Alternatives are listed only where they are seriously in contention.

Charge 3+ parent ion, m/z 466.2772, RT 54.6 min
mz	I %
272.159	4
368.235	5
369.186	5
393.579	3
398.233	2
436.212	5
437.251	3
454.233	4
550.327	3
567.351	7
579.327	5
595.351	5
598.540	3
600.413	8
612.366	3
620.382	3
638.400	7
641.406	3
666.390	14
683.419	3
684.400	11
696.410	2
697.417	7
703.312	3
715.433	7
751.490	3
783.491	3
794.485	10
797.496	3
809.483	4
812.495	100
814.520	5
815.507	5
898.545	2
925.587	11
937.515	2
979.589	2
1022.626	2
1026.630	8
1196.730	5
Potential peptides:
* EAGLTIPDRLIAK | 99%
PTMs: none
Elemental formula: C62H109N17O19
Calculated monoisotopic mass: 1395.8086 Da
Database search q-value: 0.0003
Residues the ladder does not order: E1-A2, G3-L4, R9-K13
Peak annotations: 812.495 is y7, 666.390 is int. PDRLIA, 925.587 is y8, 794.485 is y7-H2O, 1026.630 is y9, 600.413 is y5, 715.433 is y6, 369.186 is int. PDR, 1196.730 is y11, 595.351 is int. PDRLI, 272.159 is int. GLT, 454.233 is b5-H2O, 398.233 is y7-NH3²⁺

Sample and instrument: Proteolytic enzyme: trypsin. The instrument used was timsTOF Pro.